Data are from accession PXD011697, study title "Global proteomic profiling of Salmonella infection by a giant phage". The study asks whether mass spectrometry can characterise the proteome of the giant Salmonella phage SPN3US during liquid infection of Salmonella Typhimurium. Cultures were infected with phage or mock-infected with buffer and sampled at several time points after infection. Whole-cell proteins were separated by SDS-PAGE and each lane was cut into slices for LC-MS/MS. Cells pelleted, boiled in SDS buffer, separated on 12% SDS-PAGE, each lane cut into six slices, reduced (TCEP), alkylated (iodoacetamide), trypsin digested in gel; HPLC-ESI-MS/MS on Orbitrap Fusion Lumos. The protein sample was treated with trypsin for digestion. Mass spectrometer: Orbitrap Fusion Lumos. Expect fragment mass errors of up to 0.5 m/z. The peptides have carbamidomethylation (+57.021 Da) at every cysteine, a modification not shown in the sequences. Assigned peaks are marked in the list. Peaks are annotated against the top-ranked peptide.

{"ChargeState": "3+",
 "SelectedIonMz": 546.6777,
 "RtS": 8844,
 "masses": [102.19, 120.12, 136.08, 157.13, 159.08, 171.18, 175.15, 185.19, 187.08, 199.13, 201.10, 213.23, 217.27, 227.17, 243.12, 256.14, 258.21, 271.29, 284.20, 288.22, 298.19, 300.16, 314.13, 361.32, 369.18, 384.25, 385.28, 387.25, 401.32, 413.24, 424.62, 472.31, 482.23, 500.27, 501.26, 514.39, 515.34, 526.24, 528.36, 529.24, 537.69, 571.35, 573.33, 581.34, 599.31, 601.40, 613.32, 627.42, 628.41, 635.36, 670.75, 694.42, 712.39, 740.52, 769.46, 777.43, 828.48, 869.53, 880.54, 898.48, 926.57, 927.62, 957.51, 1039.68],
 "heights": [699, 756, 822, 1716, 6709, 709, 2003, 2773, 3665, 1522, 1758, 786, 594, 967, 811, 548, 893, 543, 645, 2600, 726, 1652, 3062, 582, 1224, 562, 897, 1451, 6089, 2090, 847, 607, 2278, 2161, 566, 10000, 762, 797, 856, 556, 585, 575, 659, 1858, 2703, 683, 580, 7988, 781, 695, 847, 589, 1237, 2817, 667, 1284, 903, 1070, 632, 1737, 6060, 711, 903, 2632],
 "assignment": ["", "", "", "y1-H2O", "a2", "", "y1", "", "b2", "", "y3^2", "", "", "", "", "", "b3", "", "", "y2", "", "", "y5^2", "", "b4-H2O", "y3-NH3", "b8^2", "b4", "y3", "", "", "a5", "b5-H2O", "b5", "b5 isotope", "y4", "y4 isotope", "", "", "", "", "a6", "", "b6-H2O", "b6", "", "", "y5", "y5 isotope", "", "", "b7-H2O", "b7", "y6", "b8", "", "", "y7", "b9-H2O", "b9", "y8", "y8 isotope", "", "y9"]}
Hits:
- SVAELVIGELLLLLR: 0.99
Elemental formula: C76H136N18O21
Precursor error: -0.9 ppm
Matched intensity: 75%
Bond coverage: 13 of 14
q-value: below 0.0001